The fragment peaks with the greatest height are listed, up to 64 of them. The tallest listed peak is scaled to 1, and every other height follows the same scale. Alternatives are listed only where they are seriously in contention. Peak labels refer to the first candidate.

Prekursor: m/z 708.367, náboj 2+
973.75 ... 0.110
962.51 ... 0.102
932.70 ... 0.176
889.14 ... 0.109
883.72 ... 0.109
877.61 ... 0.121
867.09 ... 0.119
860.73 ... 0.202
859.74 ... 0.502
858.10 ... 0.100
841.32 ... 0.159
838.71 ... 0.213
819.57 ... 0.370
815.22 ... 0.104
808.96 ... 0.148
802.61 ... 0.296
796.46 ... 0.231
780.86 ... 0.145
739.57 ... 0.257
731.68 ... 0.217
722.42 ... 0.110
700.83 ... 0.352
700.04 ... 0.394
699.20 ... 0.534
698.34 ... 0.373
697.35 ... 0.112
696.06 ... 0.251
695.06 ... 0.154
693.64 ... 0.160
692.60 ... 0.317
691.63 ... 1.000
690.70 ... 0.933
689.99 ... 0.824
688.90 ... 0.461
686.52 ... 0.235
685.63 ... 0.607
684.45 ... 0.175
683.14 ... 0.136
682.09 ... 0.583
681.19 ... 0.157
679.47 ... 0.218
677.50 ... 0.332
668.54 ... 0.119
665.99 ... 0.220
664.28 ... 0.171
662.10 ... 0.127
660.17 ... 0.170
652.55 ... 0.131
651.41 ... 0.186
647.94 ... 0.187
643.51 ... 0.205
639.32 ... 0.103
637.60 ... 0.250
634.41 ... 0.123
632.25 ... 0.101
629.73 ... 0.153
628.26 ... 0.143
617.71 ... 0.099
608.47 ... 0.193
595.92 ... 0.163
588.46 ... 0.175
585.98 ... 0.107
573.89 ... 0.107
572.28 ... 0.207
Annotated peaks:
y7	731.68
y8	802.61
y9	859.74
b7	685.63
b7 isotope	686.52
y9 isotope	860.73
Ranking:
#1 ISNELGAGQVSNAR - 0.55
#2 something unlisted - 0.45

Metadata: Sample source (organism): Selaginella moellendorffii. Protein cleavage by trypsin. Mass spectrometer: Orbitrap Fusion Lumos. MS2 resolution: low (0.5 m/z tolerance).